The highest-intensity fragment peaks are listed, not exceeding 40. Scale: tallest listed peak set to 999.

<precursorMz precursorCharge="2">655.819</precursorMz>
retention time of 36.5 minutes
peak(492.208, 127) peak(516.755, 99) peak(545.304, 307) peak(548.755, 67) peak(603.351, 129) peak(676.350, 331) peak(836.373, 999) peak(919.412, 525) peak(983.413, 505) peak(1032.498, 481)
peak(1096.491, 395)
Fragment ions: {"y5": 545.304, "y6 +M": 676.350, "y7 +C[+57.0215]": 836.373, "y8 +M[+15.9949]": 983.413, "y8 2+": 492.208, "y9 +L": 1096.491, "y9 2+": 548.755, "y8-CH4SO": 919.412, "y9-CH4SO": 1032.498, "y9-CH4SO 2+": 516.755}
Interpretation: TLLM[+15.9949]C[+57.0215]MGEALR (confidence 99%)
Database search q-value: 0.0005 | Observed mass: 1309.623 Da | Order not fixed by the main ion series: T1-L2, G7-R11

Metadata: Sample source (organism): Arabidopsis thaliana. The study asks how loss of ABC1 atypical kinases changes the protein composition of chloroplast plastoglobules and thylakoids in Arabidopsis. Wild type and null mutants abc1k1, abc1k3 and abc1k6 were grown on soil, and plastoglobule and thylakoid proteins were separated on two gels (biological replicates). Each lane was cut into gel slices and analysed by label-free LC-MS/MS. Sample details: strain: Col-0; time: 2.5 weeks growth; medium: soil, 16 hour photoperiod. The digestion used trypsin. What were the spectra measured on? Q Exactive.